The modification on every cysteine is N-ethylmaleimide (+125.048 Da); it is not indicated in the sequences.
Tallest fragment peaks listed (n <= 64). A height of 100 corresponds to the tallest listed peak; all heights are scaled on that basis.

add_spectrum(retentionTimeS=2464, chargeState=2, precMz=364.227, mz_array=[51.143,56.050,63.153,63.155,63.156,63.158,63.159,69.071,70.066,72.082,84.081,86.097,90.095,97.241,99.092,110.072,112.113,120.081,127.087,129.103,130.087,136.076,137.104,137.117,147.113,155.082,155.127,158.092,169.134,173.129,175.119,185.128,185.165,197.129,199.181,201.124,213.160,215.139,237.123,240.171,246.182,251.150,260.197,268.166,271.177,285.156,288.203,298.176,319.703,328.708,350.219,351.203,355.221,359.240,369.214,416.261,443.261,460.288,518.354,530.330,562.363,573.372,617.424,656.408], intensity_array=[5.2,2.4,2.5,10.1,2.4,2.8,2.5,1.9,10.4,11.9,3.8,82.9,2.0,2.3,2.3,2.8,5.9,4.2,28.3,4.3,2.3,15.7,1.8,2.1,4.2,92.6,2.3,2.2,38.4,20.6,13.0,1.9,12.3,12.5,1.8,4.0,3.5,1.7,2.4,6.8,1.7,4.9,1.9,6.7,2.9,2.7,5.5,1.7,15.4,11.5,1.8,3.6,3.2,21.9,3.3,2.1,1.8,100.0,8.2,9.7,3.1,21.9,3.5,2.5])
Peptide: unassigned
Measured neutral mass: 726.439 Da

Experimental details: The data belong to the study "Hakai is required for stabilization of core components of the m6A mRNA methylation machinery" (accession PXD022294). The sample was obtained from Drosophila melanogaster. The study asks how the E3 ubiquitin ligase Hakai contributes to the m6A mRNA methyltransferase complex in Drosophila S2R+ cells. Proteome analyses compared Hakai-depleted cells with lacZ dsRNA control cells using SILAC forward and reverse label swaps, and label-free proteomes were acquired for control knockdowns. The sample: strain: S2R+; material: cells; silac mix: Hakai knockdown (heavy) vs lacZ control knockdown (light), forward. Proteolysis: trypsin. Note that the data were acquired on Q Exactive Plus with HCD fragmentation.